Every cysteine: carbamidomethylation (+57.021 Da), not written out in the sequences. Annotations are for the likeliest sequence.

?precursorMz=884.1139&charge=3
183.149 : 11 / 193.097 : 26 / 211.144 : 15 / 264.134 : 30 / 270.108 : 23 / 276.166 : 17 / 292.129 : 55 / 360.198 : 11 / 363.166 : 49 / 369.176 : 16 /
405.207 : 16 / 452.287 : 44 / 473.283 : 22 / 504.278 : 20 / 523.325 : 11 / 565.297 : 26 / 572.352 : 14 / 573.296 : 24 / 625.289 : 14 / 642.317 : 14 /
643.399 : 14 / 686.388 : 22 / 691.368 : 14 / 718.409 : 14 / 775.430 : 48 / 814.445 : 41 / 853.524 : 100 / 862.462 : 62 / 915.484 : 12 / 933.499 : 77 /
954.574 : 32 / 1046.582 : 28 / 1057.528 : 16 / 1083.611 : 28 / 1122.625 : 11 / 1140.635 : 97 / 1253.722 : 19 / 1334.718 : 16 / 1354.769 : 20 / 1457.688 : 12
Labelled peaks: 276.166 = y2 +TR, 405.207 = y3 +E, 504.278 = y4 +V, 718.409 = y6 +TI, 775.430 = y7 +G, 862.462 = y8 +S, 933.499 = y9 +A, 1046.582 = y10 +L, 642.317 = b7, 1057.528 = b12, 1457.688 = b16, 915.484 = y9-H2O, 625.289 = b7-NH3
Top hit: NNSGGLVSSGLAVADDFLASGTIVETR
Est. probability: 0.90
Next best: -
Precursor error: -1.8 ppm; Bond coverage: 11 of 26; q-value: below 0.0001; Precursor neutral mass: 2649.320 Da; Order taken from the database: N1-V7, S8-A12, V13-D16, T22-I23, T26-R27

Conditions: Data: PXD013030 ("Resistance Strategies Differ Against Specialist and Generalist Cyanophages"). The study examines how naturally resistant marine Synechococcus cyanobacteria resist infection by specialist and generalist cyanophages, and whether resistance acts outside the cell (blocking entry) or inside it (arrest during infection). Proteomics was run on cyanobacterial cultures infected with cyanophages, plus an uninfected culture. Sample details: organism: Synechococcus; treatment: cyanophage infection. Enzymatic digestion was performed using trypsin. Instrument and fragmentation method: Q Exactive, HCD.